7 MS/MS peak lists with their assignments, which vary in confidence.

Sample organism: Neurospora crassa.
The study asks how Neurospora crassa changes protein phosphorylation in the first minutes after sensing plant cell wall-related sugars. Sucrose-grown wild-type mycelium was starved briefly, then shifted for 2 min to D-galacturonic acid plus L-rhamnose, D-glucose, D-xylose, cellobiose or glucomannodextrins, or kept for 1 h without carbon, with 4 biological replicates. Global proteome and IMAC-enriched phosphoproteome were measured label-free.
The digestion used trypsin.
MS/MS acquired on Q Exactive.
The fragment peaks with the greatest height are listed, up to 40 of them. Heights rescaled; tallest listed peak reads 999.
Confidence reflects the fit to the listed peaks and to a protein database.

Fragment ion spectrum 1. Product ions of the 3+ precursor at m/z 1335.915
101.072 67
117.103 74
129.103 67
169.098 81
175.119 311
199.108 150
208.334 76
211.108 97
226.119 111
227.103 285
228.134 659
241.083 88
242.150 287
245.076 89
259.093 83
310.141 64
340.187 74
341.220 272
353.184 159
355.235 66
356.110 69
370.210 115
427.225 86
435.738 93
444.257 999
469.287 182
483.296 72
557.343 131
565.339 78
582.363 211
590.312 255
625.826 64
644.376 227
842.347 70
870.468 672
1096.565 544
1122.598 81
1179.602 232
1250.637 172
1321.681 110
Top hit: VQIQLPELEEEDEEEEDEEDSAAAT(+79.97)PEPESLPTAR isolated at M+1
Estimated confidence: 90%
Other candidates: none in contention
Calculated mass: 4003.7107 Da
Cleavages seen: 9 of 34
Protein's organism: Neurospora crassa
Residues the ladder does not order: V1-Q2, Q4-L5, P6-T25, P26-E27, P28-E29, P32-A34
Peak labels: 444.257 y4+, 870.468 y8+, 228.134 b2+, 1096.565 y10+, 175.119 y1+, 242.150 int QI, 227.103 int PE, 341.220 b3+, 590.312 y11-H3PO4++, 644.376 y6+, 582.363 b5+, 1250.637 y12-H3PO4+, 199.108 int PT, 557.343 y5+, 370.210 int QIQ, 1321.681 y13-H3PO4+, 211.108 b2-NH3+, 435.738 y8++, 245.076 int ED, 241.083 int EE-H2O, 427.225 y4-NH3+, 259.093 int EE, 565.339 b5-NH3+, 340.187 int LPE, 483.296 int QIQL, 101.072 Imm-Q, 355.235 int IQL, 625.826 y12-H3PO4++

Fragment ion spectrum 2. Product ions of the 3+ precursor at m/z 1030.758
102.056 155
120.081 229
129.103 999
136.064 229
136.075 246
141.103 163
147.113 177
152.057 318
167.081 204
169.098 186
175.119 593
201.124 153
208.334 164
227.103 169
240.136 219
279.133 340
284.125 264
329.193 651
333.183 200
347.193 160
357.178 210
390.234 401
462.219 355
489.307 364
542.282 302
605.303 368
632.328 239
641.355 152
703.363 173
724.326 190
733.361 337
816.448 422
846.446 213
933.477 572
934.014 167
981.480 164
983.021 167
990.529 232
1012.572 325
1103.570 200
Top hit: EEYRFS(+79.97)GGSGPSSDS(+79.97)PADGLSLQSTAGNR isolated at M+1
Estimated confidence: 10%
Other candidates: EEYRFSGGS(+79.97)GPSSDS(+79.97)PADGLSLQSTAGNR isolated at M+1 (10%); EEYRFSGGSGPS(+79.97)SDS(+79.97)PADGLSLQSTAGNR isolated at M+1 (5%); EEYRFSGGSGPSS(+79.97)DS(+79.97)PADGLSLQSTAGNR isolated at M+1 (5%)
Too few site-determining ions to place the modification firmly.
Peak labels for the leading candidate: 175.119 y1+, 933.477 y9+, 605.303 y6+, 733.361 y7+, 284.125 int PAD, 136.075 Imm-Y, 120.081 Imm-F, 846.446 y8+, 357.178 int ADGL, 102.056 a1+

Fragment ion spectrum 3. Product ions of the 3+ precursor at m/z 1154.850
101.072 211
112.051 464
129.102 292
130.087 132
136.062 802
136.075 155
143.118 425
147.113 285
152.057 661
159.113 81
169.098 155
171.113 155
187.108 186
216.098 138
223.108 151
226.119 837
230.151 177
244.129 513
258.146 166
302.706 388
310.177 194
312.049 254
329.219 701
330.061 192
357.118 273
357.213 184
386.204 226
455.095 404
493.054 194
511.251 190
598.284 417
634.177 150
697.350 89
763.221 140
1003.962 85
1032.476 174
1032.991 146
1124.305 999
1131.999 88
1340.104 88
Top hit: VSGIQSNGDLNNTGGGGGGGGGTTGRPAS(+79.97)NSVSSNYK isolated at M+1
Estimated confidence: 40%
Other candidates: VSGIQSNGDLNNTGGGGGGGGGTTGRPASNS(+79.97)VSSNYK isolated at M+1 (15%); VSGIQSNGDLNNTGGGGGGGGGT(+79.97)TGRPASNSVSSNYK isolated at M+1 (10%); VSGIQSNGDLNNTGGGGGGGGGTT(+79.97)GRPASNSVSSNYK isolated at M+1 (10%)
Too few site-determining ions to place the modification firmly.
Protein's organism: Neurospora crassa
Peak labels for the leading candidate: 226.119 b3-H2O+, 329.219 a4+, 244.129 b3+, 598.284 y5+, 129.102 y1-H2O+, 147.113 y1+, 386.204 int SGIQ, 101.072 Imm-Q, 310.177 y2+, 511.251 y4+, 187.108 b2+, 357.213 b4+, 1032.476 y24-H3PO4++, 258.146 int SGI, 136.075 Imm-Y, 169.098 b2-H2O+, 216.098 int TGG, 130.087 y1-NH3+, 697.350 y6+, 1131.999 y25++, 1003.962 y23-H3PO4++, 159.113 a2+

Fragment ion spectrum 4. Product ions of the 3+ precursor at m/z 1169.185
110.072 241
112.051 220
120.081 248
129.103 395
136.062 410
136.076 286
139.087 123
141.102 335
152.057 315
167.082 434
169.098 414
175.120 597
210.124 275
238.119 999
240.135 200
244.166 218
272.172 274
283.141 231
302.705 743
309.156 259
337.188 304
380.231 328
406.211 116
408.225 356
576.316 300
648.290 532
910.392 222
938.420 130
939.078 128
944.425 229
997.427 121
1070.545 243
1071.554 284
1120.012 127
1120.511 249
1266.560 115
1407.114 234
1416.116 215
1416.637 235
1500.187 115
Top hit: VAS(+79.97)PAPAPGQQQQQQQHQQQFNSFDNNMNR isolated at M+2
Estimated confidence: 15%
Other candidates: VAS(+79.97)PAPAPGQQQQQQQHQQQFN(+0.98)SFDNNMNR isolated at M+1 (15%); VAS(+79.97)PAPAPGQQQQQQQHQQQ(+0.98)FNSFDNNMNR isolated at M+1 (10%); VAS(+79.97)PAPAPGQQQQQQQHQQ(+0.98)QFNSFDNNMNR isolated at M+1 (5%)
Deamidation and a 13C precursor both add about 1 Da.
Peak labels for the leading candidate: 175.120 y1+, 648.290 y5+, 408.225 b5-H3PO4+, 337.188 b4-H3PO4+, 576.316 b7-H3PO4+, 120.081 Imm-F, 110.072 Imm-H, 1407.114 y23-NH3++, 283.141 int PGQ, 910.392 y7+, 240.135 b3-H3PO4+, 938.420 b10-H2O+, 997.427 y8+

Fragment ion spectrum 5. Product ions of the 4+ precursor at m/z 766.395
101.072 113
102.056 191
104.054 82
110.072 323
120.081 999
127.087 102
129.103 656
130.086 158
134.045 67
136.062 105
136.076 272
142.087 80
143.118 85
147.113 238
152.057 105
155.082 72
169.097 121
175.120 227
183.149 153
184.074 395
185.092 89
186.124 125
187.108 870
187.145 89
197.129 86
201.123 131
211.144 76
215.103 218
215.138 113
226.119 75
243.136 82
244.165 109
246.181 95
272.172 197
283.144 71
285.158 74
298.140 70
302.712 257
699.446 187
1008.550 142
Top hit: DVTTGKEETLEANGLFYAIGHDPATALVK isolated at M+2
Estimated confidence: 55%
Other candidates: DVTTGKEETLEAN(+0.98)GLFYAIGHDPATALVK isolated at M+1 (5%)
Deamidation and a 13C precursor both add about 1 Da.
Peak labels for the leading candidate: 120.081 Imm-F, 187.108 a2+, 129.103 y1-H2O+, 110.072 Imm-H, 136.076 Imm-Y, 147.113 y1+, 215.103 b2+, 102.056 Imm-E, 699.446 y7+, 130.086 y1-NH3+, 1008.550 y10+, 201.123 int VT, 186.124 int GK, 169.097 int PA, 215.138 int TL, 246.181 y2+, 187.145 int TL-CO, 197.129 int TL-H2O, 243.136 int LE, 285.158 int NGL, 298.140 b3-H2O+

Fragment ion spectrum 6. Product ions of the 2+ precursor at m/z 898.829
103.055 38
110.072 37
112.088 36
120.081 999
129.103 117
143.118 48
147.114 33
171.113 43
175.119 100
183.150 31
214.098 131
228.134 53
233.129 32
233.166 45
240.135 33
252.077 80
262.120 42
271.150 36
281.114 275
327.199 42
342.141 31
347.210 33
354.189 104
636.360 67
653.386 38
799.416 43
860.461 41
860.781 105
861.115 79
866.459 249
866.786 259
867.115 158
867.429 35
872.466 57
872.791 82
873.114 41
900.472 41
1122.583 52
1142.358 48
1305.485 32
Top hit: KEES(+79.97)DEDDGGFGGLFD
Estimated confidence: 60%
Other candidates: none in contention
Peak labels: 120.081 Imm-F, 281.114 y2+, 228.134 int GGL, 1142.358 b10+, 262.120 int GGF, 240.135 b2-H2O+, 1305.485 b13-H3PO4+

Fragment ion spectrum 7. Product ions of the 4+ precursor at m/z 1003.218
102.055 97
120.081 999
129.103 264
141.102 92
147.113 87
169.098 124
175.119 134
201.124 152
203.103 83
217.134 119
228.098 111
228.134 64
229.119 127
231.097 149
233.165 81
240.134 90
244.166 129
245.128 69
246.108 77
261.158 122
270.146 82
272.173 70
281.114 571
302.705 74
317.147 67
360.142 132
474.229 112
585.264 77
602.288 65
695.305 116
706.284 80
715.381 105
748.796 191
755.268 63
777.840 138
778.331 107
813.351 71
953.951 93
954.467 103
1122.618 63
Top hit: TEEIETAPAPEPEAERRPSPAAATAEPATEAAAAAAAS(+79.97)PK isolated at M+2
Estimated confidence: 50%
Other candidates: TEEIETAPAPEPEAERRPS(+79.97)PAAATAEPATEAAAAAAASPK isolated at M+2 (5%)
Too few site-determining ions to place the modification firmly.
Peak labels for the leading candidate: 129.103 y1-H2O+, 231.097 b2+, 360.142 b3+, 244.166 y2+, 695.305 y7+, 102.055 Imm-E, 953.951 b17++, 147.113 y1+, 203.103 a2+, 228.134 y5-H3PO4++